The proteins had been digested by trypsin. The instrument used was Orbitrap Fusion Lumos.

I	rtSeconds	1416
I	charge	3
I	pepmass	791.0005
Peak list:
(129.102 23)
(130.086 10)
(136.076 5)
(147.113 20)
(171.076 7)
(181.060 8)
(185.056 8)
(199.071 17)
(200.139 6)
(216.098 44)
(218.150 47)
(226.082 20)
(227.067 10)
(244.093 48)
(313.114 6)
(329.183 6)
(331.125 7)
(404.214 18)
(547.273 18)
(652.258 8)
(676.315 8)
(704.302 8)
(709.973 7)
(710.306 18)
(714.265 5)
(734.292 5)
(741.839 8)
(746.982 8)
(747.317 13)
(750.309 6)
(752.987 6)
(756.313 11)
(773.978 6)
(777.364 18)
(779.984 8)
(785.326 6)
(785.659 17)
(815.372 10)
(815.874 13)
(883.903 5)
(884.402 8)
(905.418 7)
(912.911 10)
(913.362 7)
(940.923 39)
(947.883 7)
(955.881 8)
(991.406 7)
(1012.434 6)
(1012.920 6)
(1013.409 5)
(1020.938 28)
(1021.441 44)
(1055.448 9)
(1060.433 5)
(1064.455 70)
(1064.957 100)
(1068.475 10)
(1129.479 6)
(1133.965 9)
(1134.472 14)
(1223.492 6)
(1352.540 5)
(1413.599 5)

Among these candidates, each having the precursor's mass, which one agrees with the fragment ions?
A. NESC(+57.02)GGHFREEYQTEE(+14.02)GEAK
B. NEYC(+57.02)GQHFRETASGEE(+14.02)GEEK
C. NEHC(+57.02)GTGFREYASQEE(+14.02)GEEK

A; NESC(+57.02)GGHFREEYQTEE(+14.02)GEAK. b and y ions matched in the spectrum: 17 for A, 5 for B and 3 for C.

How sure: 85%
Peak labels:
129.102 → y1-H2O
130.086 → y1-NH3
136.076 → immonium Y
147.113 → y1
200.139 → y2-H2O
216.098 → a2
218.150 → y2
226.082 → b2-H2O
227.067 → b2-NH3
244.093 → b2
313.114 → b3-H2O
329.183 → y3-H2O
331.125 → b3
404.214 → y4
547.273 → y5
652.258 → b11^2
676.315 → y6
709.973 → y18^3
710.306 → y18^3 iso1
741.839 → y12^2
752.987 → y19^3
777.364 → y7
785.326 → precursor-NH3^3
815.372 → y13^2
815.874 → y13^2 iso1
883.903 → y14^2
884.402 → y14^2 iso1
905.418 → y8
940.923 → y16^2
1012.434 → y17-NH3^2
1020.938 → y17^2
1021.441 → y17^2 iso1
1055.448 → y18-H2O^2
1064.455 → y18^2
1064.957 → y18^2 iso1
1068.475 → y9